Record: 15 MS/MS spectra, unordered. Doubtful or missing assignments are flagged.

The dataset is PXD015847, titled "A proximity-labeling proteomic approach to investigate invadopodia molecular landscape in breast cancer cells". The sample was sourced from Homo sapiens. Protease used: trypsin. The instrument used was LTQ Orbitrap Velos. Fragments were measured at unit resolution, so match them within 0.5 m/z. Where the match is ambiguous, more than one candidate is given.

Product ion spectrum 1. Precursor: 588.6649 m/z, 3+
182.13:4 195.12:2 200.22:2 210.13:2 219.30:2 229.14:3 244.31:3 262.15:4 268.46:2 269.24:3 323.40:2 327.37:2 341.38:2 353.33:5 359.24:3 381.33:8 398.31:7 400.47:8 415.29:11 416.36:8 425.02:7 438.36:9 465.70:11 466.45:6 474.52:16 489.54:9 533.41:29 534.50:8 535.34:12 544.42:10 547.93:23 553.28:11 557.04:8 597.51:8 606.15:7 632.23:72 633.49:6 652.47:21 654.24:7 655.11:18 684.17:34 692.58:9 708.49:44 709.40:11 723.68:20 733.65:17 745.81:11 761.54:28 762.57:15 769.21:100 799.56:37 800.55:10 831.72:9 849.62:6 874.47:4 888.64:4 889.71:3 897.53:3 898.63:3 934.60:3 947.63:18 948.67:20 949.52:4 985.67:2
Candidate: QVAVRPQSVFVS(fo)PPPK (highly likely)
Protein: SH3 and PX domain-containing protein 2A (SH3PXD2A, Q5TCZ1); Observed mass: 1762.973 Da; Residues whose order the peaks leave open: Q1-V2, P6-Q7, P15-K16
Fragment ions: 210.13 = b2-H2O; 244.31 = y2; 341.38 = y3; 398.31 = b4; 400.47 = y7^2+; 438.36 = y4; 474.52 = b9-H2O^2+; 489.54 = y13^3+; 535.34 = y5-H2O; 547.93 = b10-H2O^2+; 553.28 = y5; 557.04 = b10^2+; 606.15 = y11^2+; 633.49 = b6-H2O; 652.47 = y6; 655.11 = b12-H2O^2+; 684.17 = y12^2+; 733.65 = y13^2+; 769.21 = y14^2+; 799.56 = y7; 800.55 = y7 isotope; 898.63 = y8; 947.63 = b9-H2O; 985.67 = y9

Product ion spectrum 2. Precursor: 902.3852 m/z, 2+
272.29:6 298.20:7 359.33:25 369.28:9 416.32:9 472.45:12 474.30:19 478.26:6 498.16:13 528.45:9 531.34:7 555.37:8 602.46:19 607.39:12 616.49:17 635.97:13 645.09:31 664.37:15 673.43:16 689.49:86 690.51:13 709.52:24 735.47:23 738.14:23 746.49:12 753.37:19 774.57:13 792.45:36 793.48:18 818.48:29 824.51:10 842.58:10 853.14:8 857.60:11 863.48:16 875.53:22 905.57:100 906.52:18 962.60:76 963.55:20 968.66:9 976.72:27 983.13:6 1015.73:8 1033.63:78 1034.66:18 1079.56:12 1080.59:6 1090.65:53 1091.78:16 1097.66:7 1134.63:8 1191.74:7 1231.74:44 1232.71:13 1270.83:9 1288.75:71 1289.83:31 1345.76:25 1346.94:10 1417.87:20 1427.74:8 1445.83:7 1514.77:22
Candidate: EAEEGPTGASE(cam)SQDSPR (about even); else EAE(cam)EGPTGASESQDSPR (less likely); else E(cam)AEEGPTGASESQDSPR (less likely)
Observed mass: 1802.756 Da
Fragment ions under the best match: 272.29 = y2; 359.33 = y3; 474.30 = y4; 602.46 = y5; 635.97 = y12-H2O^2+; 645.09 = y12^2+; 673.43 = y13^2+; 689.49 = y6; 690.51 = y6 isotope; 738.14 = y14^2+; 753.37 = b8-H2O; 824.51 = b9-H2O; 842.58 = b9; 857.60 = y7-H2O; 875.53 = y7; 962.60 = y8; 963.55 = y8 isotope; 1015.73 = y9-H2O; 1033.63 = y9; 1034.66 = y9 isotope; 1090.65 = y10; 1091.78 = y10 isotope; 1097.66 = b11-H2O; 1191.74 = y11; 1288.75 = y12; 1289.83 = y12 isotope; 1345.76 = y13; 1346.94 = y13 isotope; 1427.74 = b14-H2O; 1445.83 = b14; 1514.77 = b15-H2O

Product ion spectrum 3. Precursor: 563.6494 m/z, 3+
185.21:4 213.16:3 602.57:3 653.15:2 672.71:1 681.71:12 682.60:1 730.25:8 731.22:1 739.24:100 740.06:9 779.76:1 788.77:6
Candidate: LVN(deam)GTSQSFIIRPQK (less likely); else LVNGTSQSFIIRPQ(deam)K (less likely)
Observed mass: 1687.926 Da
Fragment ions under the best match: 185.21 = a2; 213.16 = b2; 602.57 = y10^2+; 681.71 = y12^2+; 739.24 = y13^2+; 788.77 = y14^2+

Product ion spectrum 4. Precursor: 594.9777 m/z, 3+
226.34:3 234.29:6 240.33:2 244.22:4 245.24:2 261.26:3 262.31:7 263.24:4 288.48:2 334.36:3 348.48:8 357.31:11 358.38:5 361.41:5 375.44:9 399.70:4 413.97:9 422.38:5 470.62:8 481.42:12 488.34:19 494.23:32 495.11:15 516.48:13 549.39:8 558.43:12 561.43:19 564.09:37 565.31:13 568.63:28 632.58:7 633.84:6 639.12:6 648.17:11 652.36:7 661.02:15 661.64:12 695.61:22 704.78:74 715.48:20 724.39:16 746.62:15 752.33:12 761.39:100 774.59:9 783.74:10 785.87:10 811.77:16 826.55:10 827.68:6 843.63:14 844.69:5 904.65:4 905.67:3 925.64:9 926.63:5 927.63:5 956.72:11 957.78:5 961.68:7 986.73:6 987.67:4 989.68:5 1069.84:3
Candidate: C(cam)TLSGGHLIQ(deam)QVINGGK (less likely)
Observed mass: 1781.911 Da
Fragment ions: 261.26 = y3; 375.44 = y4 or b3; 413.97 = b8^2+; 488.34 = y5; 648.17 = b12^2+; 661.64 = y13^2+; 704.78 = b13^2+ or y14^2+; 715.48 = y7; 761.39 = y15^2+; 811.77 = y16^2+; 826.55 = b8; 827.68 = b8 isotope

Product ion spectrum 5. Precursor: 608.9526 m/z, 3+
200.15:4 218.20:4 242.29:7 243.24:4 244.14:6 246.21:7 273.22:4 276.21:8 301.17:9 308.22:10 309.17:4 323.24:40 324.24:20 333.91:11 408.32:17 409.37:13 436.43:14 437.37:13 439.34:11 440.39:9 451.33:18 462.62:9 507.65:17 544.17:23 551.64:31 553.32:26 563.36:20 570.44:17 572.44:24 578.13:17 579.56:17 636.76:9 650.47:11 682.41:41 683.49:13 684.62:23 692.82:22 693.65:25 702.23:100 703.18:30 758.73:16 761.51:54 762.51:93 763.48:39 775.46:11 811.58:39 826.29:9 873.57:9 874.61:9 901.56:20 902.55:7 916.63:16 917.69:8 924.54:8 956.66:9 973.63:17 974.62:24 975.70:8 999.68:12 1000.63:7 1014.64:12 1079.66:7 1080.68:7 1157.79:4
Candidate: VVHSYEE(cam)LEENYTR (less likely); else VVHSYE(cam)ELEENYTR (less likely); else VVH(cam)SYEELEENYTR (less likely); else (cam)-VVHSYEELEENYTR (less likely)
Observed mass: 1823.836 Da
Fragment ions under the best match: 276.21 = y2; 308.22 = a3; 439.34 = y3; 451.33 = b7^2+; 553.32 = y4; 563.36 = b9-H2O^2+; 572.44 = b9^2+; 636.76 = b10^2+; 682.41 = y5; 683.49 = y5 isotope; 702.23 = y10^2+; 775.46 = b12^2+; 811.58 = y6; 826.29 = b13^2+; 901.56 = b7; 902.55 = b7 isotope; 924.54 = y7; 1014.64 = b8

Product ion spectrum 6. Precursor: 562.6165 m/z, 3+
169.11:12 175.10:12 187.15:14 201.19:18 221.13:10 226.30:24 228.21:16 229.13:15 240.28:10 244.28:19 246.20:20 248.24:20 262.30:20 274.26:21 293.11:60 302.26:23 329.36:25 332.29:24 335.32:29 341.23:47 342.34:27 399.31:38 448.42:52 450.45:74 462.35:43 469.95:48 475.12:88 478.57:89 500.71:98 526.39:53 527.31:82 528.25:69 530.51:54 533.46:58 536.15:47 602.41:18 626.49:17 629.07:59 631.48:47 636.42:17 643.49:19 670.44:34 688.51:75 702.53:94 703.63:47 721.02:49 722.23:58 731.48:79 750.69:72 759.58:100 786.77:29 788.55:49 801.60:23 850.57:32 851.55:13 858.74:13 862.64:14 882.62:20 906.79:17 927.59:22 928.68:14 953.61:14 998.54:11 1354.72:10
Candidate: no peptide assigned
Observed mass: 1684.828 Da

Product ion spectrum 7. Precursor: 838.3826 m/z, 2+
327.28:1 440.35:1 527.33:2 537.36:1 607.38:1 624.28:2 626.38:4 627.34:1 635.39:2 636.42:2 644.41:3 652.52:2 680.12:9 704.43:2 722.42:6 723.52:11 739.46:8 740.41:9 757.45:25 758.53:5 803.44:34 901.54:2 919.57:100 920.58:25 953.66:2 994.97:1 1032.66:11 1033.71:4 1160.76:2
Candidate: N(deam)DSPTQIPVSSDVC(cam)R (more likely than not); else NDSPTQ(deam)IPVSSDVC(cam)R (less likely)
Protein: TBC1 domain family member 15 (TBC1D15, Q8TC07); Observed mass: 1674.751 Da
Fragment ions under the best match: 626.38 = b6-H2O; 636.42 = y5; 644.41 = b6; 680.12 = y12^2+; 723.52 = y6; 739.46 = b7-H2O; 740.41 = b7-NH3; 757.45 = b7; 758.53 = b7 isotope; 901.54 = y8-H2O; 919.57 = y8; 920.58 = y8 isotope; 1032.66 = y9; 1033.71 = y9 isotope

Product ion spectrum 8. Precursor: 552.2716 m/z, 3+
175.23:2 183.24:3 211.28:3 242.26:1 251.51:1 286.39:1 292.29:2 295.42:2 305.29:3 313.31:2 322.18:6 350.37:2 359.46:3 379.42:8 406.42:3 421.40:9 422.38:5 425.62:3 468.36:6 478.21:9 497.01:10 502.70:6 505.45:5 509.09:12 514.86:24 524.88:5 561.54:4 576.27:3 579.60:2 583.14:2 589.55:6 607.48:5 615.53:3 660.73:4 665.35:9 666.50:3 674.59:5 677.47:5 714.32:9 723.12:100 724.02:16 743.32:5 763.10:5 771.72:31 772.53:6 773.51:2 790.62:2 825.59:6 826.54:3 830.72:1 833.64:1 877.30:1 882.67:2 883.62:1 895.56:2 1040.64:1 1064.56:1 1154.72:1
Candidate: LPPH(cam)ISQC(cam)DEVFR (more likely than not); else LPPHISQC(cam)DE(cam)VFR (less likely)
Observed mass: 1653.793 Da
Fragment ions under the best match: 175.23 = y1; 183.24 = a2; 211.28 = b2; 305.29 = y2-NH3; 322.18 = y2; 421.40 = y3; 468.36 = y7-H2O^2+; 514.86 = y12^3+; 615.53 = b5; 665.35 = y5; 666.50 = y5 isotope; 674.59 = y10^2+; 714.32 = y11-H2O^2+ or y11-NH3^2+; 723.12 = y11^2+; 771.72 = y12^2+; 825.59 = y6; 826.54 = y6 isotope; 1040.64 = y8

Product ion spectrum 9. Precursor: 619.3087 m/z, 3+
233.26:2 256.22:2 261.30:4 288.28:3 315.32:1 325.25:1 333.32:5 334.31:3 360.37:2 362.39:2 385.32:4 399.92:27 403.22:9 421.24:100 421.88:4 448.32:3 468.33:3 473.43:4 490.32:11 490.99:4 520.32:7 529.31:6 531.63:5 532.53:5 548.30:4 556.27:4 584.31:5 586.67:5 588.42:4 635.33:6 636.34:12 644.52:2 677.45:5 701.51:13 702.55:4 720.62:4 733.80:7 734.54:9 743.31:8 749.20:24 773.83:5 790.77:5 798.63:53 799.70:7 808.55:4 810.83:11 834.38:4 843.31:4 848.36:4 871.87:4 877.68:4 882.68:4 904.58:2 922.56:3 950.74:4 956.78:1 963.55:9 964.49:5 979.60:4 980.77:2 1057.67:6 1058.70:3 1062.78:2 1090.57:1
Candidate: IFVGGIPHNC(cam)GE(cam)TELR (less likely); else IFVGGIPHNC(cam)GETE(cam)LR (less likely)
Observed mass: 1854.904 Da
Fragment ions under the best match: 261.30 = b2; 288.28 = y2; 360.37 = b3; 468.33 = b9^2+; 548.30 = b10^2+; 635.33 = y10^2+; 749.20 = y13^2+; 798.63 = y14^2+; 871.87 = y15^2+

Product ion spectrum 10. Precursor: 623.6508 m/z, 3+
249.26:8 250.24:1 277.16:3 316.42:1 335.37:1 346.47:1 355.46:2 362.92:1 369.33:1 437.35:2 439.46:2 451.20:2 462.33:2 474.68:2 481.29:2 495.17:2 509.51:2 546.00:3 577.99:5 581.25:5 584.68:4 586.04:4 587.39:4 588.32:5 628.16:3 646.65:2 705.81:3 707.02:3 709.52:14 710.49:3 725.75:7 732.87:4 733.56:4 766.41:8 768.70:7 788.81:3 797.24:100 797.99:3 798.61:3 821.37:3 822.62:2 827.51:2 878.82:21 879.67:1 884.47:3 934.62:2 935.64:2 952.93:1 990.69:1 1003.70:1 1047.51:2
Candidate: IYGAD(cam)DIELLPEAQHK (about even); else IYGADD(cam)IELLPEAQHK (less likely); else IYGADDIE(cam)LLPEAQHK (less likely)
Observed mass: 1867.931 Da
Fragment ions under the best match: 249.26 = a2; 277.16 = b2; 709.52 = y6; 710.49 = y6 isotope; 732.87 = y12^2+; 797.24 = y14^2+; 822.62 = y7; 878.82 = y15^2+; 935.64 = y8; 1047.51 = b9

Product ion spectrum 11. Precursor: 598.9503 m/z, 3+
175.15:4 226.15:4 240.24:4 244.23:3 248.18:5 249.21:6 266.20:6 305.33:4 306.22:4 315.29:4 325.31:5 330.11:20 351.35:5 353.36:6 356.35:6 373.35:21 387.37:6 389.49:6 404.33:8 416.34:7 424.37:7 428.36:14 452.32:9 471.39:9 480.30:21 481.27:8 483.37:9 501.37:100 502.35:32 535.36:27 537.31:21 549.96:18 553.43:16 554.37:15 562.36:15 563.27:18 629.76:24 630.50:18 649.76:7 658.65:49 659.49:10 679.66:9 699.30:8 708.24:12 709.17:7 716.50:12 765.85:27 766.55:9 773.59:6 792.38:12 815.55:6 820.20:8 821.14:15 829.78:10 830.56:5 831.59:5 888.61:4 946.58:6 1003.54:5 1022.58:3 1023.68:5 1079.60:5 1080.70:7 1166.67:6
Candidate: no peptide assigned
Observed mass: 1793.829 Da

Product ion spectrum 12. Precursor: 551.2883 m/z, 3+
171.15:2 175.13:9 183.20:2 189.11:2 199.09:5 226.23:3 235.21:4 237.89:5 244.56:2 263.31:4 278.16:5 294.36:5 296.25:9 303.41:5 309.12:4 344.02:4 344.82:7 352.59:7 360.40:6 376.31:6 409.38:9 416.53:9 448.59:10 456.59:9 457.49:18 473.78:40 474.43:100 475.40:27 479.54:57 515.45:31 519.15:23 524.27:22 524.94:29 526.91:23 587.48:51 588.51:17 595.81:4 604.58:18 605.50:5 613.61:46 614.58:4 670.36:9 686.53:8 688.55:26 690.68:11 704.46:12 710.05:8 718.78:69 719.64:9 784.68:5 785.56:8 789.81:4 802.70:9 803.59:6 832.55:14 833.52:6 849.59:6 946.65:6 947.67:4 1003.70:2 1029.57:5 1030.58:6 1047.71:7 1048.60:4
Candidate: ESPLHGTQNTINK(cam)R (more likely than not)
Observed mass: 1650.843 Da
Fragment ions: 175.13 = y1; 189.11 = a2; 199.09 = b2-H2O; 237.89 = y3^2+; 294.36 = y4^2+; 296.25 = b3-H2O; 360.40 = y2; 409.38 = b4-H2O or y10^3+; 474.43 = y3; 475.40 = y3 isotope; 479.54 = y12^3+; 524.27 = b10-H2O^2+; 587.48 = y4; 588.51 = y4 isotope; 604.58 = y10-H2O^2+; 613.61 = y10^2+; 670.36 = y11^2+ or y5-H2O; 688.55 = y5; 704.46 = b7-H2O; 718.78 = y12^2+; 785.56 = y6-NH3; 802.70 = y6; 803.59 = y6 isotope; 832.55 = b8-H2O

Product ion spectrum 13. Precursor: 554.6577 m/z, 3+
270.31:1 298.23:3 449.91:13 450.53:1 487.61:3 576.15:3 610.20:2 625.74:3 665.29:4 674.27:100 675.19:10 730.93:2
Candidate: NSIPVSPVR(cit)PKPIEK (less likely); else N(deam)SIPVSPVRPKPIEK (less likely)
Observed mass: 1660.951 Da
Fragment ions under the best match: 298.23 = b3-NH3; 449.91 = y12^3+; 487.61 = y13^3+; 576.15 = y10^2+; 625.74 = y11^2+; 665.29 = y12-H2O^2+; 674.27 = y12^2+; 730.93 = y13^2+

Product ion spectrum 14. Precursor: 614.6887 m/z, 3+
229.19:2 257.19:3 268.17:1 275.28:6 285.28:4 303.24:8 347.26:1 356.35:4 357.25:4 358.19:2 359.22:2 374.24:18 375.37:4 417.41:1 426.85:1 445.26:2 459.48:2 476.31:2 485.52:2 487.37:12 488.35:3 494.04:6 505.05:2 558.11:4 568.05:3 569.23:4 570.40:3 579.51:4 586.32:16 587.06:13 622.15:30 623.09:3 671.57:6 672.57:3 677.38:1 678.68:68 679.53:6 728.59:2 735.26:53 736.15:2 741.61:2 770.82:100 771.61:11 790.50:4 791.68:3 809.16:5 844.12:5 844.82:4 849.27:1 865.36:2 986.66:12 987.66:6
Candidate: (ac)-IFALLAGKPVWQLSEK (highly likely)
Protein: Nuclear pore complex protein Nup98-Nup96 (NUP98, P52948); Observed mass: 1841.044 Da; Residues whose order the peaks leave open: P9-V10, W11-Q12, L13-K16
Fragment ions: 275.28 = a2; 285.28 = b2-H2O; 303.24 = b2; 356.35 = b3-H2O; 374.24 = b3; 375.37 = b3 isotope; 476.31 = y4; 487.37 = b4; 488.35 = b4 isotope; 494.04 = y8^2+; 558.11 = y9^2+; 586.32 = y10^2+ or y5-H2O; 622.15 = y11^2+; 671.57 = b6; 672.57 = b6 isotope; 678.68 = y12^2+; 728.59 = b7; 735.26 = y13^2+; 770.82 = y14^2+; 790.50 = y6; 844.12 = y15^2+; 986.66 = y8; 987.66 = y8 isotope

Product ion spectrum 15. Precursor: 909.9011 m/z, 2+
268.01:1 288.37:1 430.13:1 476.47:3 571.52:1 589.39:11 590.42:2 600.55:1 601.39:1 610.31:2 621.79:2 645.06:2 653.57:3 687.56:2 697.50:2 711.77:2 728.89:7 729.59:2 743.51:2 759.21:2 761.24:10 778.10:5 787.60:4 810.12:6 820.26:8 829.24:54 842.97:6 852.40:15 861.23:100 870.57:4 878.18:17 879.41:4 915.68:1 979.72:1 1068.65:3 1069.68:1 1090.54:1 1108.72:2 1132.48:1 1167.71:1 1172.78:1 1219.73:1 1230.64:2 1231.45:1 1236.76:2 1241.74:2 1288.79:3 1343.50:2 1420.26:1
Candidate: AES(ph)QSQEKM(ox)DISTLR (about even); else AESQS(ph)QEKM(ox)DISTLR (about even)
Protein: SH3 and PX domain-containing protein 2A (SH3PXD2A, Q5TCZ1); Observed mass: 1817.788 Da
Fragment ions under the best match: 288.37 = y2; 476.47 = y4; 589.39 = y5; 590.42 = y5 isotope; 653.57 = y11-H2O^2+; 687.56 = y6-NH3; 761.24 = y13-H3PO4^2+; 810.12 = y13^2+; 861.23 = p-H3PO4^2+; 870.57 = b8-H3PO4; 1108.72 = y9; 1230.64 = b10; 1231.45 = b10 isotope; 1343.50 = b11